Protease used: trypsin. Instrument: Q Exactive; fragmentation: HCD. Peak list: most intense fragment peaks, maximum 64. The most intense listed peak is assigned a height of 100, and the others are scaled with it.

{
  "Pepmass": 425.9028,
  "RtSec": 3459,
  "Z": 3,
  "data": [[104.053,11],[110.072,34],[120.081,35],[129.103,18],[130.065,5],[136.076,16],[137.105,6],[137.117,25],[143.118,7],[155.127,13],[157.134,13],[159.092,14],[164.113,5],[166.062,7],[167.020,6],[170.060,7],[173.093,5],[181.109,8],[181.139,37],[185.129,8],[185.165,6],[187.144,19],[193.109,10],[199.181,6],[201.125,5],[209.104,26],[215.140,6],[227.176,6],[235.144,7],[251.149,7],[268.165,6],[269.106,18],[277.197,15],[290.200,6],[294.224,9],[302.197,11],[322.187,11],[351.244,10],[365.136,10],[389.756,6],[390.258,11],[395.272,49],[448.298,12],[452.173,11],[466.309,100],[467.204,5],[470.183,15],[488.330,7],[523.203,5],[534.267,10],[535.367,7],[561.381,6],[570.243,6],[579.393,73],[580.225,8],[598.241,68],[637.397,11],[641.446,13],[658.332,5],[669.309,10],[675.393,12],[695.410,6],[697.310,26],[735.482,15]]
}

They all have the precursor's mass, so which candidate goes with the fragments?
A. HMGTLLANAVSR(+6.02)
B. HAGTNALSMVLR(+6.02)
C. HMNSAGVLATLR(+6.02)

Which one? C, HMNSAGVLATLR(+6.02).

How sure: very high
Fragment ions:
| m/z | ion |
|---|---|
| 104.053 | imm(M) |
| 110.072 | imm(H) |
| 157.134 | internal-LA-CO |
| 164.113 | y_1-NH3 |
| 173.093 | internal-AT |
| 181.139 | y_1 |
| 185.129 | internal-LA |
| 187.144 | internal-TL-CO |
| 215.140 | internal-TL |
| 269.106 | b_2 |
| 277.197 | y_2-NH3 |
| 290.200 | y_5++ |
| 294.224 | y_2 |
| 365.136 | b_3-H2O |
| 395.272 | y_3 |
| 448.298 | y_4-H2O |
| 452.173 | b_4-H2O |
| 466.309 | y_4 |
| 470.183 | b_4 |
| 561.381 | y_5-H2O |
| 570.243 | a_6 |
| 579.393 | y_5 |
| 580.225 | b_6-H2O |
| 598.241 | b_6 |
| 697.310 | b_7 |
| 735.482 | y_7 |